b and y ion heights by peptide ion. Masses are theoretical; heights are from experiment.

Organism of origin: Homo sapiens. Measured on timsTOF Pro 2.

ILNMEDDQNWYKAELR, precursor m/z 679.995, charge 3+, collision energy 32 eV
288.203	14	y2
341.218	54	b3
417.246	83	y3
483.264	80	y7²⁺
488.283	100	y4
601.301	14	b5
604.315	36	y9²⁺
616.378	86	y5
661.828	31	y10²⁺
719.341	80	y11²⁺
775.851	35	b12²⁺
779.441	31	y6
783.863	62	y12²⁺
849.383	56	y13²⁺
906.404	75	y14²⁺
932.433	55	b15²⁺
962.947	26	y15²⁺
965.520	29	y7
1079.563	62	y8

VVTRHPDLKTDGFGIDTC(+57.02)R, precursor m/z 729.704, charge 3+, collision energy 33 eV
436.197	37	y3
459.761	75	b8²⁺
523.809	67	b9²⁺
551.224	15	y4
571.251	35	y10²⁺
574.333	28	b10²⁺
593.352	81	b5
631.846	100	b11²⁺
635.298	75	y11²⁺
660.357	63	b12²⁺
664.308	29	y5
690.405	48	b6
691.840	35	y12²⁺
721.330	14	y6
733.891	59	b13²⁺
762.402	46	b14²⁺
805.432	14	b7
818.944	34	b15²⁺
876.457	27	b16²⁺
918.516	42	b8
925.420	13	y8
1040.447	19	y9
1046.611	13	b9
1141.494	71	y10
1269.589	53	y11

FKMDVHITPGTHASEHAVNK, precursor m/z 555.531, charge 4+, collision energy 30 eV
261.156	77	y2
276.171	23	b2
360.224	56	y3
407.211	40	b3
428.220	93	y8²⁺
431.261	26	y4
436.228	47	b7²⁺
496.749	23	y9²⁺
522.238	100	b4
547.273	10	y10²⁺
568.320	27	y5
575.784	48	y11²⁺
624.310	59	y12²⁺
674.834	55	y13²⁺
697.363	27	y6
731.376	13	y14²⁺
758.365	23	b6
784.395	28	y7
855.432	10	y8
871.449	49	b7
1150.560	40	y11
1227.619	10	b11
1348.660	47	y13

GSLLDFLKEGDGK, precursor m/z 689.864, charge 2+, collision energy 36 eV
258.145	58	b3
376.183	22	y4
486.256	12	b5
505.225	100	y5
633.320	78	y6
633.324	84	b6
746.404	33	y7
746.408	41	b7
893.473	12	y8
1003.546	33	b9
1008.500	39	y9
1121.584	51	y10
1175.594	12	b11

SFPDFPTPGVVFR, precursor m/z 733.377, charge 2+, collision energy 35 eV
235.108	13	b2
332.160	19	b3
421.256	14	y3
447.187	17	b4
520.324	8	y4
577.346	13	y5
594.256	30	b5
674.398	36	y6
775.446	14	y7
872.499	100	y8
1019.567	24	y9
1045.499	3	b10
1134.594	18	y10
1144.567	15	b11
1231.647	18	y11

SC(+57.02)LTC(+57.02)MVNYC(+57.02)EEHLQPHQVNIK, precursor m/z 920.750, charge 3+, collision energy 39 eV
248.070	100	b2
361.154	62	b3
374.240	49	y3
418.243	51	y7²⁺
462.202	62	b4
473.308	9	y4
538.814	49	y9²⁺
601.367	48	y5
607.344	32	y10²⁺
622.232	45	b5
671.865	24	y11²⁺
736.386	43	y12²⁺
738.426	18	y6
753.273	33	b6
816.402	8	y13²⁺
835.478	34	y7
852.341	22	b7
897.933	31	y14²⁺
954.955	59	y15²⁺
963.537	48	y8
1004.489	93	y16²⁺
1070.009	42	y17²⁺
1129.448	30	b9
1144.471	55	b18²⁺
1150.024	9	y18²⁺
1200.548	51	y19²⁺
1213.680	28	y10
1257.090	56	y20²⁺
1307.569	17	b21²⁺
1418.521	9	b11
1631.796	9	y13

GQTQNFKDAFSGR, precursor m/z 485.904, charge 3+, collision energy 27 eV
186.087	10	b2
464.238	34	y8²⁺
466.241	7	y4
521.259	38	y9²⁺
537.278	29	y5
652.305	100	y6
780.400	10	y7
927.468	18	y8
1041.511	23	y9

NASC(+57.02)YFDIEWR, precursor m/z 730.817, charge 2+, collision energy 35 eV
186.087	48	b2
273.119	16	b3
361.198	65	y2
433.150	59	b4
490.241	39	y3
596.213	22	b5
603.325	94	y4
718.352	100	y5
743.282	20	b6
858.309	5	b7
865.420	99	y6
1028.484	66	y7
1188.514	67	y8
1275.546	72	y9
1286.515	5	b10

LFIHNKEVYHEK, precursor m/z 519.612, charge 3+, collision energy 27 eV
261.160	33	b2
276.155	37	y2
413.214	83	y3
523.767	39	y8²⁺
576.278	66	y4
592.296	100	y9²⁺
641.341	14	b10²⁺
648.838	33	y10²⁺
675.346	54	y5
722.373	49	y11²⁺
804.389	54	y6
932.484	28	y7
1046.526	70	y8
1183.585	30	y9

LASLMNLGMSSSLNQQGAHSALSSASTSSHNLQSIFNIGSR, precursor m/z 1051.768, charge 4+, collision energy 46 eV
272.160	42	b3
385.245	16	b4
516.285	16	b5
546.299	33	y5
630.328	72	b6
693.368	33	y6
736.884	87	y13²⁺
743.412	72	b7
800.433	14	b8
806.452	48	y7
830.924	35	y15²⁺
931.474	16	b9
1018.506	16	b10
1021.543	58	y9
1053.532	100	y20²⁺
1132.567	38	y22²⁺
1134.627	41	y10
1192.570	88	b12
1193.578	94	b24²⁺
1265.126	42	y25²⁺
1393.184	43	y27²⁺
1450.206	35	y28²⁺